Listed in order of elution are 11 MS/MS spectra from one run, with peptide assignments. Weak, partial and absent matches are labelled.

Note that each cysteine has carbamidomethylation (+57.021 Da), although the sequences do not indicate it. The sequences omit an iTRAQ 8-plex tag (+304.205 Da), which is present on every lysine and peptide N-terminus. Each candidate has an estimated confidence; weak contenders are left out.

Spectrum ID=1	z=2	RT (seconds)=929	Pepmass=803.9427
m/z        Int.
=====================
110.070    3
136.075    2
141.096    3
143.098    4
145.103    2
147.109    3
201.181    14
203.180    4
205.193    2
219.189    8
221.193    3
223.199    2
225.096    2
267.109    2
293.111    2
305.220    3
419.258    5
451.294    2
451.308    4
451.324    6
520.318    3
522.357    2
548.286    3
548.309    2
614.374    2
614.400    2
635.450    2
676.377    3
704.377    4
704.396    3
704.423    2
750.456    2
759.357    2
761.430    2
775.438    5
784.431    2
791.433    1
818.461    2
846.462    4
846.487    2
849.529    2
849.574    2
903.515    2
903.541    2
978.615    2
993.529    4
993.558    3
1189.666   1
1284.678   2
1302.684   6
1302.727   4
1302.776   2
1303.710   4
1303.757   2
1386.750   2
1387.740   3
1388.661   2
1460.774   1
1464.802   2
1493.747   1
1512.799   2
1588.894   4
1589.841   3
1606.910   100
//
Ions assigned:
136.075  imm(Y)
419.258  b1
451.324  y1
548.309  b2
614.374  y2
704.396  b4
775.438  b5
846.462  b6
903.515  y5
993.529  b7
1606.910  precursor
Candidate: NEGVAAFYK
Confidence: very likely, 90%
Molecular formula: C60[13C]14H115N17[15N]2O20
Share of listed intensity explained: 48%
Order taken from the database: G3-V4

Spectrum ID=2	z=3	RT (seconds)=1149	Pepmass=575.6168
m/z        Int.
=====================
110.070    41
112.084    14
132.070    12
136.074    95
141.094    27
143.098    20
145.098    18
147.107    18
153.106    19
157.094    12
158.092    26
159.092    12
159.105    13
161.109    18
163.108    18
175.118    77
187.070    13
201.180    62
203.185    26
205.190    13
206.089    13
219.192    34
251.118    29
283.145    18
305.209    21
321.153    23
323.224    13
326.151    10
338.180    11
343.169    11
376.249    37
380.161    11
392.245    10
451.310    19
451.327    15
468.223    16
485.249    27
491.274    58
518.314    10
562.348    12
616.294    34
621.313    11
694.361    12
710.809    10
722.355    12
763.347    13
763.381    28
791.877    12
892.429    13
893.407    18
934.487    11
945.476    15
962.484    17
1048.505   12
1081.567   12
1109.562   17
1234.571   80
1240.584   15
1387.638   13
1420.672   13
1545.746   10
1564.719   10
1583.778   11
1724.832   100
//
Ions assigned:
136.074  imm(Y)
158.092  y1-NH3
175.118  y1
187.070  internal-GE
305.209  tag ion
321.153  y2-NH3
338.180  y2
343.169  internal-GER
376.249  b1
468.223  y3-NH3
485.249  y3
491.274  b2
616.294  y4
763.347  y5
934.487  a6
962.484  b6
1048.505  y7
1109.562  b7
1234.571  y9
1240.584  b8
1387.638  b9
1724.832  precursor
Candidate: ADGEREFMFYR
Confidence: near certain, 99%
Molecular formula: C70[13C]7H113N20[15N]O22S
Share of listed intensity explained: 50%
Order taken from the database: G3-E4, R5-E6

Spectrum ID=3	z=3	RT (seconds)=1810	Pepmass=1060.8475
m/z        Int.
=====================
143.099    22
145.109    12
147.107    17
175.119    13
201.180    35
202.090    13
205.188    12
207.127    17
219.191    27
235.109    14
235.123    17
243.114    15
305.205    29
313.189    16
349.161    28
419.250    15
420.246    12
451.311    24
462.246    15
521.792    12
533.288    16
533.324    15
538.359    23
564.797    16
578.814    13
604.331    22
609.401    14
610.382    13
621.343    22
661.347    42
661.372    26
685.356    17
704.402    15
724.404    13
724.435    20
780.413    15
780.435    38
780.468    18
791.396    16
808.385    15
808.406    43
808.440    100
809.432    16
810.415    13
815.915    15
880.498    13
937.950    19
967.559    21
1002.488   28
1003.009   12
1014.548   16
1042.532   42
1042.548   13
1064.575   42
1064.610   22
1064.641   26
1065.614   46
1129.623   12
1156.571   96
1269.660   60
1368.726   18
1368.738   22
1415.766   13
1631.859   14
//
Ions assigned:
349.161  internal-PHN
419.250  b1
451.311  y1
462.246  internal-PHNI
533.288  b2
538.359  y2
604.331  b3
661.347  b4
724.404  y4
791.396  b5-NH3
808.440  b5
815.915  b12 2+
880.498  y6
937.950  b14 2+
1002.488  b15 2+
1042.532  b7
1064.575  y8
1156.571  b8
1269.660  b9
1368.738  b10
Candidate: NNAGFPHNIVFDEDEIPSGVDASK
Confidence: near certain, 99%
Molecular formula: C126[13C]14H214N36[15N]2O46
Share of listed intensity explained: 44%
Order taken from the database: P6-H7, F11-D12, E13-D14, P17-S18, G19-V20, D21-A22

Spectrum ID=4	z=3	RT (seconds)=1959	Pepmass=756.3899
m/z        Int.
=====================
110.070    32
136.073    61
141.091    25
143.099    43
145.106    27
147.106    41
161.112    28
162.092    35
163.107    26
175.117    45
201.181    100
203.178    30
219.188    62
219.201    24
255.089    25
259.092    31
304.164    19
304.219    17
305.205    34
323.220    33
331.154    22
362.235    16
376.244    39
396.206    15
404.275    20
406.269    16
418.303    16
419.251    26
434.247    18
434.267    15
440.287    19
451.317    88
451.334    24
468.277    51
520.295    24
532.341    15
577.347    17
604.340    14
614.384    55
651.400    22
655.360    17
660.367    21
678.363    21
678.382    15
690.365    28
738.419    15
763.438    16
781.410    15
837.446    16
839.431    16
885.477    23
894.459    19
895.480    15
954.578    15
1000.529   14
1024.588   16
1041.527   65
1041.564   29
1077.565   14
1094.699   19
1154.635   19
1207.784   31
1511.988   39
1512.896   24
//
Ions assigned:
136.073  imm(Y)
376.244  b1
434.247  y5-H2O 2+
451.317  y1
520.295  b3
614.384  y2
660.367  b5-H2O
678.363  b5
837.446  y12-NH3 2+
894.459  b7-H2O
1000.529  y6
1041.527  b8
Candidate: AGSGTFSEIIDGDVYK
Confidence: very likely, 90%
Molecular formula: C87[13C]14H159N23[15N]2O33
Share of listed intensity explained: 25%
Order taken from the database: G2-S3, G4-T5, F6-E8, D11-V14

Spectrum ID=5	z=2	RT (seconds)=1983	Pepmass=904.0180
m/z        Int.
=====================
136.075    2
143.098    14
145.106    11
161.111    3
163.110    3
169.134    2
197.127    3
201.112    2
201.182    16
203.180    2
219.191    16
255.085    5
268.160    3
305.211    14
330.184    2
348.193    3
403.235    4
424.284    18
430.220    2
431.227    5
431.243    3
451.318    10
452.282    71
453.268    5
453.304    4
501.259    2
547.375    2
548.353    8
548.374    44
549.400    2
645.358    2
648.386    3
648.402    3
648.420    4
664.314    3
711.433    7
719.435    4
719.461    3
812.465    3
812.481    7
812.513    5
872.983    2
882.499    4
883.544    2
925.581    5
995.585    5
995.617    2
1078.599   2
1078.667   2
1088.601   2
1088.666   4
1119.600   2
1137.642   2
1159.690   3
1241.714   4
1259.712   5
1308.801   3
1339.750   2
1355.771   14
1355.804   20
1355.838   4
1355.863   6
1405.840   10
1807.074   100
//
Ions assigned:
136.075  imm(Y)
305.211  tag ion
348.193  internal-AYI
424.284  a1
431.227  internal-PVAY
451.318  y1
452.282  b1
548.374  y2
645.358  internal-PVAYIT
648.402  b3
711.433  y3
719.435  b4
812.481  y4
882.499  b5
925.581  y5
995.585  b6
1241.714  y8-NH3
1259.712  b8
1355.804  y9
Candidate: FPVAYITYPK
Confidence: near certain, 99%
Molecular formula: C75[13C]14H135N17[15N]2O20
Share of listed intensity explained: 44%
Order taken from the database: P2-V3

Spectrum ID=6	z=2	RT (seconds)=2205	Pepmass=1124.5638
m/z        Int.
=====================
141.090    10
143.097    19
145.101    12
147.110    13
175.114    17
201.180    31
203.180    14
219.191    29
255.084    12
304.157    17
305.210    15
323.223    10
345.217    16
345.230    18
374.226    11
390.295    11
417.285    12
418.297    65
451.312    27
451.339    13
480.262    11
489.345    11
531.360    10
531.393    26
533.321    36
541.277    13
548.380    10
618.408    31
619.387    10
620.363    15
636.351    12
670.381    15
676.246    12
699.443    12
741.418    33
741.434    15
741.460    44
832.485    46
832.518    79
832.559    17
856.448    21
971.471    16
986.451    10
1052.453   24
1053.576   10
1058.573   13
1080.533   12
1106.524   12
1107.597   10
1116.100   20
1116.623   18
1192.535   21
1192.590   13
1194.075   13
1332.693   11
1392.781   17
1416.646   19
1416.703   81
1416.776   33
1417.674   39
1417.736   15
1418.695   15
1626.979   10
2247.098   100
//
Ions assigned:
305.210  tag ion
345.230  y3
390.295  a1
418.297  b1
618.408  b3
670.381  y6
741.418  y7
832.518  b5
856.448  y8
971.471  y9
1116.100  precursor-NH3 2+
1416.703  y13
Candidate: LLSVDPANYDDAPVEGIR
Confidence: very likely, 90%
Molecular formula: C92[13C]7H158N25[15N]O33
Share of listed intensity explained: 29%
Order taken from the database: L2-S3, V4-D5, P6-Y9, P13-E15, G16-R18

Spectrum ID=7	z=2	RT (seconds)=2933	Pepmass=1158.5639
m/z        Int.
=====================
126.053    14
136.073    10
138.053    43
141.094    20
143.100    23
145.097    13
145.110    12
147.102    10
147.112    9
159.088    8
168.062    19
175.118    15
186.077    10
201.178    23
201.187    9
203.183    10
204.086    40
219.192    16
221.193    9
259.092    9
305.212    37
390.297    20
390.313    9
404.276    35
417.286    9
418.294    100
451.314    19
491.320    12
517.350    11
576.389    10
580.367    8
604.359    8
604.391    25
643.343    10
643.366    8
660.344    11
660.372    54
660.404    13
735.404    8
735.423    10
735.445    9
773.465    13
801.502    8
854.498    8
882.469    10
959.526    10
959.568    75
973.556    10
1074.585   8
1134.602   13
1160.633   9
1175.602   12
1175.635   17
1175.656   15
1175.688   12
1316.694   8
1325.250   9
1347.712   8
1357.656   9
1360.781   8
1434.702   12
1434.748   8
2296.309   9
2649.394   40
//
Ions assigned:
175.118  y1
390.297  a1
418.294  b1
576.389  a2
604.391  b2
643.343  y6-NH3
660.372  y6
735.423  b3
773.465  y7
854.498  y8-H2O
882.469  b4
959.568  y9
1074.585  y10
1175.635  y11
1357.656  b9
1434.702  y14
Candidate: IWMFSGDTDSVIPVTSTR
Confidence: toss-up, 50%
Next best: IWMFSGDTDSVLPVTSTR, toss-up, 50%
Leucine and isoleucine cannot be told apart here.

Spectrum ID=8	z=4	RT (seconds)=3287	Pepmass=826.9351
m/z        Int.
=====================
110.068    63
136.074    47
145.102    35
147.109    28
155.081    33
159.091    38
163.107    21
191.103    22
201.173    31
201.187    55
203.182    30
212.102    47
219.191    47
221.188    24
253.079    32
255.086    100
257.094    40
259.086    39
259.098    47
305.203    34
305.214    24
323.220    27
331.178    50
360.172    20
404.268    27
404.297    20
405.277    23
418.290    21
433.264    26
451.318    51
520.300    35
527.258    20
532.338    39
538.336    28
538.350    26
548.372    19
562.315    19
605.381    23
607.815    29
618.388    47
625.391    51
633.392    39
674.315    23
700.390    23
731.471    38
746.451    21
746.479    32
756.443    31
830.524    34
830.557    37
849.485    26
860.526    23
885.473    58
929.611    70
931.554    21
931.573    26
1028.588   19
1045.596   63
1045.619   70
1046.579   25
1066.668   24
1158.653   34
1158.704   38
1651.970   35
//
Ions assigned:
212.102  internal-PGG
305.214  tag ion
405.277  a1
433.264  b1
451.318  y1
520.300  b2
538.350  y2
605.381  a3
625.391  y3
633.392  b3
746.479  b4
860.526  b5
885.473  y5
931.554  b6
1028.588  b8-NH3
1045.596  b8
Candidate: QSLINAGGIIEQSFLPGGFSVEMSSK
Confidence: very likely, 90%
Molecular formula: C133[13C]14H238N36[15N]2O45S
Share of listed intensity explained: 25%
Order taken from the database: I9-V21, E22-M23

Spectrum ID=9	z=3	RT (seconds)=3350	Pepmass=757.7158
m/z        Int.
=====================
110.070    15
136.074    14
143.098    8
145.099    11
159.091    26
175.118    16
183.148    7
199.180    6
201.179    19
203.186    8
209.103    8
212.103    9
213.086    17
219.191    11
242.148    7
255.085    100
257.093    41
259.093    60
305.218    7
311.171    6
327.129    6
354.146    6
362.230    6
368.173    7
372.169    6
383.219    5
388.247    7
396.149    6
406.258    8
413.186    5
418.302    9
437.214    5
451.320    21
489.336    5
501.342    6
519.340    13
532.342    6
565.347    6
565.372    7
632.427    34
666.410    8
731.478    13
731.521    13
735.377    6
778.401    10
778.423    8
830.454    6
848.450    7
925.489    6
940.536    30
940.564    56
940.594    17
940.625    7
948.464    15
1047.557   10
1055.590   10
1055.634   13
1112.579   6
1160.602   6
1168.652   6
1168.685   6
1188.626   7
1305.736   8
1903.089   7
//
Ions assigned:
159.091  imm(W)
175.118  y1
778.401  b5
948.464  y8
1160.602  y10
Candidate: MGGVEFWIVNTDIQAMR
Confidence: very likely, 90%
Molecular formula: C94[13C]7H159N26[15N]O28S2
Share of listed intensity explained: 9%
Order taken from the database: M1-E5, F6-W7, I8-V9, N10-M16

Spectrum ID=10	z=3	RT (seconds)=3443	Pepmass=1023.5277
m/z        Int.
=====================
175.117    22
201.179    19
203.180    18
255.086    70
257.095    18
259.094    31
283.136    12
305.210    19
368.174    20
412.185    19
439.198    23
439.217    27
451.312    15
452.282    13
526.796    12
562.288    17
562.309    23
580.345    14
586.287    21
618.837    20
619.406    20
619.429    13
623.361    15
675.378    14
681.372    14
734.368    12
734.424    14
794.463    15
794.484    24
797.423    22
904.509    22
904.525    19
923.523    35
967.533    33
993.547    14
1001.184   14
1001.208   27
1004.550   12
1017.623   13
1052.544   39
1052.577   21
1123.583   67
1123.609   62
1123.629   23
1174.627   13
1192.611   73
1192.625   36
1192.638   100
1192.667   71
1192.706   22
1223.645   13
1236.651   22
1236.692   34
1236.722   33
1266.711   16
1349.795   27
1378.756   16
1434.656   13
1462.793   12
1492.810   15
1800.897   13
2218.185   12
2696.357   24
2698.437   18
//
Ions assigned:
175.117  y1
452.282  b1
580.345  b2
623.361  y5
681.372  y13-NH3 2+
794.463  b4
797.423  y7
923.523  b5
967.533  y9
1052.544  b6
1123.583  b7
1174.627  y11-H2O
1192.638  y11
1236.651  y23-NH3 2+
1236.692  b8
1349.795  b9
1378.756  y13
1492.810  y14
Candidate: FQTLEEAIILNNSVPQGLSSSIFTR
Confidence: near certain, 99%
Molecular formula: C130[13C]7H222N35[15N]O43
Share of listed intensity explained: 33%
Order taken from the database: T3-L4, L10-N11, S13-V14, P15-Q16, G17-L18, S21-T24

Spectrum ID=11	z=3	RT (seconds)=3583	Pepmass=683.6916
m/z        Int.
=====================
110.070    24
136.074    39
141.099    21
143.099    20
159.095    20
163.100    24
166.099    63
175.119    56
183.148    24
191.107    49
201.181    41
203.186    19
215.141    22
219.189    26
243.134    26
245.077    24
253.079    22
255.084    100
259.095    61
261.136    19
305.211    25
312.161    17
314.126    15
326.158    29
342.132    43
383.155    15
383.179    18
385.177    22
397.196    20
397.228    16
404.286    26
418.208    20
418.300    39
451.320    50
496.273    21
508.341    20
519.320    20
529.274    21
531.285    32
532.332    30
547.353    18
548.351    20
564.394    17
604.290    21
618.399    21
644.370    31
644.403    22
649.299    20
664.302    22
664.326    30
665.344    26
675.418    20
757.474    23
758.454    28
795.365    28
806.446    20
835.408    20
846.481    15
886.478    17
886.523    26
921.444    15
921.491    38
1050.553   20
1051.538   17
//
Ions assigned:
175.119  y1
418.208  y3
418.300  b1
531.285  y4
644.370  y5
806.446  b5
Candidate: LEAGMDELELIIQDR
Confidence: very likely, 90%
Molecular formula: C81[13C]7H149N22[15N]O30S
Share of listed intensity explained: 11%
Order taken from the database: E2-M5, D6-L10, Q13-D14

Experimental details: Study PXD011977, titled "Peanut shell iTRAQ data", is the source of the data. The sample material stems from Arachis hypogaea. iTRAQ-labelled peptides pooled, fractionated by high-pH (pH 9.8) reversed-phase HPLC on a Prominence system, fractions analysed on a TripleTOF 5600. The sample: run type: fraction series; material: shell; extract: high-pH reversed-phase peptide fraction; itraq channels: mixed treatment conditions. Enzyme used for proteolysis: trypsin. These spectra were measured on TripleTOF 5600.